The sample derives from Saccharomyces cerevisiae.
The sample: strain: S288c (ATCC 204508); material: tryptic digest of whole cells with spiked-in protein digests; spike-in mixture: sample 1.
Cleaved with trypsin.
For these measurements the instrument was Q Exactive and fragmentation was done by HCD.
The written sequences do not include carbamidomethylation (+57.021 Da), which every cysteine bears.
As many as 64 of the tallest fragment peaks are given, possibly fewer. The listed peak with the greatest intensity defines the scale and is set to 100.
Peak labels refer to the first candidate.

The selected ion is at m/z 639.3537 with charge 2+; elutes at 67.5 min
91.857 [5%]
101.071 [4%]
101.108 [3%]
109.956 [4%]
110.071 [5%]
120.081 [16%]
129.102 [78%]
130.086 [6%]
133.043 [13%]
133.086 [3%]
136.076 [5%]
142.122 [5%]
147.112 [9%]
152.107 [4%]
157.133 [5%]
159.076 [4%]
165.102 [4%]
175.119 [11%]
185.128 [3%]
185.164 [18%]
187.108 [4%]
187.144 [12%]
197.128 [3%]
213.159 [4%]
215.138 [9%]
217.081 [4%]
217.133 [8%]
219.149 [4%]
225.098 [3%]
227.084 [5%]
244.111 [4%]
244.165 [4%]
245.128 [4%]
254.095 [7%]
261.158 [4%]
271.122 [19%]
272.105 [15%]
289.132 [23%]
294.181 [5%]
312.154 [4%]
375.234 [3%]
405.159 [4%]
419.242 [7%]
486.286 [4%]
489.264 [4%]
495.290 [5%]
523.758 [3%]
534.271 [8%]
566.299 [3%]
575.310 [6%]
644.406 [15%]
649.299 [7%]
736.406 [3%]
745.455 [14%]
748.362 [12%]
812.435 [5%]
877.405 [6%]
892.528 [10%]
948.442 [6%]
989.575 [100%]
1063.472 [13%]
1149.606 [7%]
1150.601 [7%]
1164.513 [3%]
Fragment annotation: 989.575 is y9 | 289.132 is b2 | 271.122 is b2-H2O | 185.164 is int LV-CO | 120.081 is imm(F) | 644.406 is y6 | 272.105 is b2-NH3 | 745.455 is y7 | 133.043 is imm(C(cam)) | 175.119 is y1 | 892.528 is y8 | 217.133 is int PF-CO | 1150.601 is y10 M+1 | 1149.606 is y10 | 575.310 is y10^2 | 495.290 is y9^2 | 405.159 is int CPF | 213.159 is int LV | 187.108 is int VS | 245.128 is int PF | 486.286 is y9-H2O^2 | 159.076 is int TG | 101.108 is a1 | 375.234 is y3 | 566.299 is y10-H2O^2
Best candidate: KCPFTGLVSIR
Confidence in the match: 99%
Formula: C57H96N16O15S
Intensity explained: 53%
Cleavages seen: 7 of 10
Protein: Small ribosomal subunit protein uS17A (RPS11A, P0CX47)
Protein positions: 57-67
Protein's organism: Saccharomyces cerevisiae
Neutral mass: 1276.693 Da